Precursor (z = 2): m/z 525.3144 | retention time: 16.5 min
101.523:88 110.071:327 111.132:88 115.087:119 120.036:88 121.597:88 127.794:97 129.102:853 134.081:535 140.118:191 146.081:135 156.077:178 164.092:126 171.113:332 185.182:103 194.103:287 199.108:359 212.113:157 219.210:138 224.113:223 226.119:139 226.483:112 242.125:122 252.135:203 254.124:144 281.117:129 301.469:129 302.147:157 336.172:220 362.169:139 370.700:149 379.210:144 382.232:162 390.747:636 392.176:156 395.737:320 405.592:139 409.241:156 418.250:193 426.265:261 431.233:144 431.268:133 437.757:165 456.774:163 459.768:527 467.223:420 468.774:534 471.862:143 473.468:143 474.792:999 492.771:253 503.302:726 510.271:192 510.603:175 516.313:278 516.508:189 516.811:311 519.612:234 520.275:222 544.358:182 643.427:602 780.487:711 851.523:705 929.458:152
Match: TPAHVRKQL 99%
Formula: C46H80N16O12; Theoretical neutral mass: 1048.6142 Da; Error: +0.1 ppm; Share of listed intensity explained: 42%; Bonds covered: 7 of 8; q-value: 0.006; From protein: Ribonuclease P protein subunit p38 (RPP38, P78345); Organism: Homo sapiens
Assigned peaks:
110.071 → imm H
171.113 → a2
199.108 → b2
252.135 → b3-H2O
382.232 → y6-NH3²⁺
390.747 → y6²⁺
395.737 → b7²⁺
426.265 → y7²⁺
459.768 → b8²⁺
474.792 → y8²⁺
516.313 → p-H2O²⁺
516.811 → p-H2O²⁺ isotope
544.358 → y4
643.427 → y5
780.487 → y6
851.523 → y7

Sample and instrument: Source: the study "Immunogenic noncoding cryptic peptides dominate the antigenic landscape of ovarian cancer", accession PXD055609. The sample originates from Homo sapiens. Tumor tissue or ascites cells lysed in detergent buffer, precleared on Protein A-Sepharose, HLA class I-peptide complexes immunoaffinity-enriched, peptides eluted with 1% TFA and C18 stage-tip purified; LC-MS/MS on Orbitrap Eclipse, searched against RNA-seq-derived noncoding database. Sample details: clinical group: metastatic ovarian cancer; extract: HLA class I immunopeptidome. Peptides analyzed as is, no protease digest. Spectra were acquired by HCD fragmentation; the instrument was Orbitrap Eclipse.